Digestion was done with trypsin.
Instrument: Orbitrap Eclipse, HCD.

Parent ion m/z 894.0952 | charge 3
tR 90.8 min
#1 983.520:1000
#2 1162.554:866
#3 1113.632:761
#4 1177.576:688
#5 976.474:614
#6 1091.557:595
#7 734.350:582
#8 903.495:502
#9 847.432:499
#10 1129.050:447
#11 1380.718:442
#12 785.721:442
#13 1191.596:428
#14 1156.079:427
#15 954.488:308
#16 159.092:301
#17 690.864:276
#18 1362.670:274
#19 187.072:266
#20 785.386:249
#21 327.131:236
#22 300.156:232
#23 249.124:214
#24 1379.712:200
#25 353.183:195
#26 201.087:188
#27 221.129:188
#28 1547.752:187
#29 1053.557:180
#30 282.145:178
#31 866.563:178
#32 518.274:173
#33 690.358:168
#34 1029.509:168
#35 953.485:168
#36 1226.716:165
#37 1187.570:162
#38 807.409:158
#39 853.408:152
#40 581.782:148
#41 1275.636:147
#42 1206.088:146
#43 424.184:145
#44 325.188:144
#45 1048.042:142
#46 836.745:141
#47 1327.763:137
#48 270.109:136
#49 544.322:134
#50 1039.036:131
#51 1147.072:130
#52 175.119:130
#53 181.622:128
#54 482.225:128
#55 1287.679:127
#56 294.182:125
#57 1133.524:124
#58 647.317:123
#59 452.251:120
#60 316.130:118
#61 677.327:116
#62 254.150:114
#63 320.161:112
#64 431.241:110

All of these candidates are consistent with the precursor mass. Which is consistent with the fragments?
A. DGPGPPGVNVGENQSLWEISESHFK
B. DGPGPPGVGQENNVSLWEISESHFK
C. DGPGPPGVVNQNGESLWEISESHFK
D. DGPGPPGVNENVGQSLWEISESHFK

D
Counting the matched b and y ions gives 18 for A, 18 for B, 18 for C and 20 for D.

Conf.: almost certain
Peak identities:
294.182 y2+ +FK
431.241 y3+ +H
518.274 y4+ +S
647.317 y5+ +E
734.350 y6+ +S
847.432 y7+ +I
976.474 y8+ +E
1162.554 y9+ +W
581.782 y9++
1275.636 y10+ +L
1362.670 y11+ +S
1547.752 y13+ +GQ
1129.050 y20++
1177.576 y21++ +P
1206.088 y22++ +G
836.745 y23+++ +P
270.109 b3+ +DGP
327.131 b4+ +G
424.184 b5+ +P
677.327 b8+ +PGV
1133.524 b12+
254.150 internal-PGV
159.092 immonium W
Probable second peptide in the scan: EGLAESEPMIC(cam)HTLPLPEGFQVVK (3+, m/z 894.45): b2+ 187.072, b3+ 300.156, y8+ 903.495, y10+ 1113.632, y11+ 1226.716, y12+ 1327.763